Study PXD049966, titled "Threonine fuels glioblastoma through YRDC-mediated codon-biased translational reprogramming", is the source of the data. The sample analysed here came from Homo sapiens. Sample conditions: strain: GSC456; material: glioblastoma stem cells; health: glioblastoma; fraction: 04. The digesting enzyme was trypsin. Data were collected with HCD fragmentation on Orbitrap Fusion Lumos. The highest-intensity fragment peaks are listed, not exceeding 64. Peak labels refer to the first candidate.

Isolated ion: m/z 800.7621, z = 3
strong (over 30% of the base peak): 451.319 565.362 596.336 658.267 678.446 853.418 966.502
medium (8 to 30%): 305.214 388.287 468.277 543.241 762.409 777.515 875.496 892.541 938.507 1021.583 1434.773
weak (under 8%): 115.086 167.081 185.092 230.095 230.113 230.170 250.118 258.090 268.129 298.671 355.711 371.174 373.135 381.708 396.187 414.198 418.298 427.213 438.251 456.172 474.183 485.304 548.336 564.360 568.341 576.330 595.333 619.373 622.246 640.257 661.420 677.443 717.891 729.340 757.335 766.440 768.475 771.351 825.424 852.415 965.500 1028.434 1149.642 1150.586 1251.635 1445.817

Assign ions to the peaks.
y1 +K[TMTpro] = 451.319, y2 +N = 565.362, y3 +I = 678.446, y4 +V = 777.515, y5 +D = 892.541, y6 +E = 1021.583, y7 +Q = 1149.642, y10 +PST = 1434.773, y10++ = 717.891, b1 +[TMTpro]-Y = 468.277, b2 +Q = 596.336, b4 +PC[Carbamidomethyl] = 853.418, b5 +L = 966.502, b7 +PS = 1150.586, b8 +T = 1251.635, y2-NH3 = 548.336, y3-NH3 = 661.420, a2 = 568.341, a4 = 825.424, a5 = 938.507, int(PS-H2O) = 167.081, int(PS) = 185.092, int(PC[Carbamidomethyl]-CO) = 230.095, int(TQ) = 230.113, int(PC[Carbamidomethyl]) = 258.090, int(PC[Carbamidomethyl]L) = 371.174, int(QED) = 373.135, int(PSTQ) = 414.198, int(TQED) = 474.183, int(PSTQE) = 543.241, int(PSTQED) = 658.267, tag ion = 305.214

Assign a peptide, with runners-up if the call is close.
1. [TMTpro]-YQPC[Carbamidomethyl]LPSTQEDVINK[TMTpro], 99%

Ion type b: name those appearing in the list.
b1, b2, b4, b5, b7 and b8.

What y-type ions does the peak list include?
y1, y2, y3, y4, y5, y6, y7 and y10.

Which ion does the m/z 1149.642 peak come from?
The m/z 1149.642 peak is y7, meaning the last 7 residues (QEDVINK), charge 1+.